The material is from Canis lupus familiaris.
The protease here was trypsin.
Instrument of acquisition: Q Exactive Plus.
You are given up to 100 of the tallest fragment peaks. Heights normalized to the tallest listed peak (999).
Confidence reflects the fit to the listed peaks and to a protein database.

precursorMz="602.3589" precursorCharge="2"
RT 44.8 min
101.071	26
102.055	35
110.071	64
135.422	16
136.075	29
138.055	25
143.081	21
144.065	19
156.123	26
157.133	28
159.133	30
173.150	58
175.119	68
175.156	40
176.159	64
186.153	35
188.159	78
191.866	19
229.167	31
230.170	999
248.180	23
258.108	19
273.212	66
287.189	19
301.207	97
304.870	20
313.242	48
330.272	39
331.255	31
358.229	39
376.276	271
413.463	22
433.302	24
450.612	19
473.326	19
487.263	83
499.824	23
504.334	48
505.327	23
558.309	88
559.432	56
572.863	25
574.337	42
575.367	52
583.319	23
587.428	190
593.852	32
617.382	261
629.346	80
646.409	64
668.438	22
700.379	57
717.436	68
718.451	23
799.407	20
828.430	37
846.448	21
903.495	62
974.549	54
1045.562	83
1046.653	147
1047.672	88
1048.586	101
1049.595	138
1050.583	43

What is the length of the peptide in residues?
Number of residues: 8.

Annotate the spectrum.
imm Q = 101.07 | imm E = 102.06 | tag ion = 230.17 | int(GEA) = 258.11 | a1 = 273.21 | b1 = 301.21 | b2 = 358.23 | y1 = 376.28 | b3 = 487.26 | y2 = 504.33 | b4 = 558.31 | y3 = 575.37 | p-NH3(2+) = 593.85 | b5 = 629.35 | y4 = 646.41 | b6 = 700.38 | y5 = 717.44 | b7 = 828.43 | y7 = 903.50

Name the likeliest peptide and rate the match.
(+229.16)-AGEAAAQK(+229.16) (prob. 99%)

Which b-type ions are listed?
b1, b2, b3, b4, b5, b6 and b7.

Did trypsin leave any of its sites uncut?
Zero.

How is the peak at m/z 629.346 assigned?
At m/z 629.346 the ion is b5, which denotes the first 5 residues (AGEAA), charge 1+.

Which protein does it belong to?
Complement C5 (C5, A0A8I3NVC1), residues 1587 to 1594; number of other genes with the same peptide: 1.